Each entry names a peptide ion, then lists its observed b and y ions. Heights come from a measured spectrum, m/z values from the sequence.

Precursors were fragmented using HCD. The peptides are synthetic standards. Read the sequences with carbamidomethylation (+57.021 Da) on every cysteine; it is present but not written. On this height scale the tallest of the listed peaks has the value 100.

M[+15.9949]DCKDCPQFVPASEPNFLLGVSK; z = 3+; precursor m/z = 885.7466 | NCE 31
147.113 4 y1
234.145 15 y2
263.070 12 b2
333.213 2 y3
390.235 19 y4
413.630 6 b6 2+
423.100 8 b3
462.156 6 b7 2+
487.787 6 y9 2+
503.319 16 y5
526.186 64 b8 2+
551.195 5 b4
599.720 31 b9 2+
616.403 11 y6
649.254 3 b10 2+
666.222 10 b5
679.869 24 y13 2+
729.404 3 y14 2+
763.471 8 y7
826.253 32 b6
877.514 4 y8
923.306 2 b7
974.567 63 y9
1051.364 17 b8
1103.609 7 y10
1190.642 21 y11
1198.433 9 b9
1255.063 2 b22 2+
1261.679 9 y12
1297.501 10 b10
1358.731 100 y13
1457.800 3 y14
1604.868 2 y15

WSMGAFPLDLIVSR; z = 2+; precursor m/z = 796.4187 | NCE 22
175.119 2 y1
262.151 6 y2
274.119 11 b2
361.219 6 y3
405.159 1 b3
456.779 4 y8 2+
462.181 2 b4
530.313 5 y9 2+
533.218 11 b5
587.388 6 y5
659.863 14 y12 2+
680.286 14 b6
702.414 2 y6
703.379 4 y13 2+
815.499 4 y7
912.551 100 y8
1059.620 46 y9
1130.657 11 y10
1187.678 26 y11
1318.719 15 y12
1405.751 8 y13

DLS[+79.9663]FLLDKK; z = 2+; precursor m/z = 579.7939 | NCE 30
147.113 31 y1
229.118 33 b2
275.208 100 y2
390.235 27 y3
396.117 13 b3
465.738 18 y7 2+
503.319 45 y4
543.185 6 b4
616.403 46 y5
656.269 6 b5
763.471 58 y6
930.470 39 y7

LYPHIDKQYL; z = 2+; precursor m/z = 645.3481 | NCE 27
132.102 3 y1
277.155 7 b2
295.165 7 y2
423.224 1 y3
458.748 8 y7 2+
498.269 4 b8 2+
507.274 100 y8 2+
511.266 1 b4
551.319 1 y4
579.801 6 b9 2+
588.806 6 y9 2+
624.350 1 b5
666.346 5 y5
739.377 1 b6
779.430 9 y6
867.472 3 b7
916.489 5 y7
995.531 4 b8
1013.541 20 y8